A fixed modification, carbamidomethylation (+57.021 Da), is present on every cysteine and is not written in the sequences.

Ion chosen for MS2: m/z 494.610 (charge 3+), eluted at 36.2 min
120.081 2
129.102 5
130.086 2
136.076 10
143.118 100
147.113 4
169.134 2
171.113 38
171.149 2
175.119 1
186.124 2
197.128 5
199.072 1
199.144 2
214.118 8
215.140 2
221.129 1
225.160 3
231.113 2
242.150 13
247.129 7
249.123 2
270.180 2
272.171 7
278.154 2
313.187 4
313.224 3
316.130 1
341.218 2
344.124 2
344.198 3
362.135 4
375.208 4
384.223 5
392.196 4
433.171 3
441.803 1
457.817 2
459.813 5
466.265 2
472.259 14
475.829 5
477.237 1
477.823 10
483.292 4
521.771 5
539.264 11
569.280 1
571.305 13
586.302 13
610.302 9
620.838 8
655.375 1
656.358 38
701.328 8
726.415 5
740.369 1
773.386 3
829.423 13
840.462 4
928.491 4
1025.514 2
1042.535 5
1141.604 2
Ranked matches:
1) GLAVVNVKDNPPMK (prob. 99%)
Modifications: none
Theoretical neutral mass: 1480.8072 Da
Share of listed intensity explained: 72%
Cleavages seen: 12 of 13
From protein: Exocyst complex component 8 (EXOC8, Q8IYI6)
Position in protein: 235-248
Species: Homo sapiens
Ions assigned:
120.081 2 ?
129.102 5 y1-H2O
130.086 2 y1-NH3
136.076 10 ?
143.118 100 a2
147.113 4 y1
169.134 2 ?
171.113 38 b2
171.149 2 internal-VV-CO
175.119 1 ?
186.124 2 internal-VN-CO
197.128 5 ?
199.072 1 ?
199.144 2 internal-VV
214.118 8 internal-VN
215.140 2 ?
221.129 1 ?
225.160 3 ?
231.113 2 ?
242.150 13 b3
247.129 7 ?
249.123 2 ?
270.180 2 internal-AVV
272.171 7 ?
278.154 2 y2
313.187 4 internal-VVN
313.224 3 a4
316.130 1 ?
341.218 2 b4
344.124 2 ?
344.198 3 ?
362.135 4 ?
375.208 4 y3
384.223 5 internal-AVVN
392.196 4 ?
433.171 3 ?
441.803 1 ?
457.817 2 ?
459.813 5 ?
466.265 2 ?
472.259 14 y4
475.829 5 ?
477.237 1 ?
477.823 10 ?
483.292 4 ?
521.771 5 y9++
539.264 11 ?
569.280 1 y5-NH3
571.305 13 y10++
586.302 13 y5
610.302 9 ?
620.838 8 y11++
655.375 1 ?
656.358 38 y12++
701.328 8 y6
726.415 5 ?
740.369 1 ?
773.386 3 ?
829.423 13 y7
840.462 4 ?
928.491 4 y8
1025.514 2 y9-NH3
1042.535 5 y9
1141.604 2 y10

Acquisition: The sample was prepared from Homo sapiens. The technique used to fragment the peptides was HCD.